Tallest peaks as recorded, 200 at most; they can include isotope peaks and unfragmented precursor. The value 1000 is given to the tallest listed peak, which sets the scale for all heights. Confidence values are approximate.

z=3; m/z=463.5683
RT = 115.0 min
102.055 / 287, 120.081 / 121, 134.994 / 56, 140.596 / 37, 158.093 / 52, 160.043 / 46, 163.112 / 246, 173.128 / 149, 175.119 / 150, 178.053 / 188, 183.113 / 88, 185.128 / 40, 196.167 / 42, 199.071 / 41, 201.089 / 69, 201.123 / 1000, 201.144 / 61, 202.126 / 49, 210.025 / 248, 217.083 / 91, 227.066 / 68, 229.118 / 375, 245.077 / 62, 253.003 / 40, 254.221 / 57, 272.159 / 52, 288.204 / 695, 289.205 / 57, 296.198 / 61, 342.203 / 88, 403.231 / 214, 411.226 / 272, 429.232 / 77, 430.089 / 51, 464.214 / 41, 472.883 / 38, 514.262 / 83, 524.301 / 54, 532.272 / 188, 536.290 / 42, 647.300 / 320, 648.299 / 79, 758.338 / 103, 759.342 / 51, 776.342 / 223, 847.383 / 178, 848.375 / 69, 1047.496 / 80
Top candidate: DIISIAEDEDLR (0.99)
Modifications: none
Calculated monoisotopic mass: 1387.6831 Da
Share of listed intensity explained: 74%
Bond coverage: 10 of 11
Protein match: X-ray repair cross-complementing protein 6 (XRCC6, P12956)
Location: 219-230
Species: Homo sapiens
Observed mass: 1387.683 Da
Identified fragments: immonium E = 102.055, y1-NH3+ = 158.093, y1+ = 175.119, int(IA) = 185.128, int(AE) = 201.089, a2+ = 201.123, a2+ M+1 = 202.126, int(ED-CO) = 217.083, int(ED-H2O) = 227.066, b2+ = 229.118, int(ED) = 245.077, int(SIA) = 272.159, y2+ = 288.204, y2+ M+1 = 289.205, b3+ = 342.203, y3+ = 403.231, b4-H2O+ = 411.226, b4+ = 429.232, y4-H2O+ = 514.262, y4+ = 532.272, y5+ = 647.300, y5+ M+1 = 648.299, y6-H2O+ = 758.338, y6-H2O+ M+1 = 759.342, y6+ = 776.342, y7+ = 847.383, y9+ = 1047.496

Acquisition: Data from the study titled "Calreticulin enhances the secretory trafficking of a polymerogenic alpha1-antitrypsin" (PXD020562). The sample was obtained from Homo sapiens. Recorded for this sample: strain: Huh7.5; material: hepatoma cells; treatment: transfected with eYFP-ATZ; extract: GFP-Trap pull-down of eYFP-ATZ. Proteins were cut into peptides with trypsin. Note that fragmentation was by HCD.